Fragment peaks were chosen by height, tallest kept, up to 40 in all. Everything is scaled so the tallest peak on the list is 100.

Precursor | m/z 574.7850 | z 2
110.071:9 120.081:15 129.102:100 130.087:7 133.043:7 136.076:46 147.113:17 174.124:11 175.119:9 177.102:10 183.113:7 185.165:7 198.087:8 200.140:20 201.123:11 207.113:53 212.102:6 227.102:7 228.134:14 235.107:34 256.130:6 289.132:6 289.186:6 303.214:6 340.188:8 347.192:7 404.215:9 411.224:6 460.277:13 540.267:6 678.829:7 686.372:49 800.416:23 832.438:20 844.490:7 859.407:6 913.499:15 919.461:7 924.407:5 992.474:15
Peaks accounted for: y1 +K = 147.11; y3 +AA = 289.19; y4 +D = 404.22; y8 = 832.44; y9 +C(cam) = 992.47; y1-NH3 = 130.09; y2-H2O = 200.14; y2-NH3 = 201.12; a1 = 129.10; a2 = 289.13; Imm-C(cam) = 133.04
Rank 1: (cam)-VC(cam)SDLIDAAK (0.90)
Monoisotopic mass: 1147.5543 Da | Precursor mass error: +1.0 ppm | Intensity explained: 35% | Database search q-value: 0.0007 | Order not fixed by the main ion series: S3-I6

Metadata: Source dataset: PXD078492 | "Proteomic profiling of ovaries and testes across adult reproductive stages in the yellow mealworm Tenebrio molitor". Sample organism: Tenebrio molitor. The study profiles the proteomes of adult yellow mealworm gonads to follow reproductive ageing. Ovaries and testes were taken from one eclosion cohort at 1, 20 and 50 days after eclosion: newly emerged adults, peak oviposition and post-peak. Gonad proteins digested to peptides; EASY-nLC 1200 with C18 trap and 15 cm analytical column, 120-min gradient, Q Exactive HF, data-dependent acquisition. Experimental condition: material: ovary; time: 1 days post-eclosion. Enzymatic digestion was performed using trypsin. The instrument in this experiment was Q Exactive HF; ions were fragmented by HCD.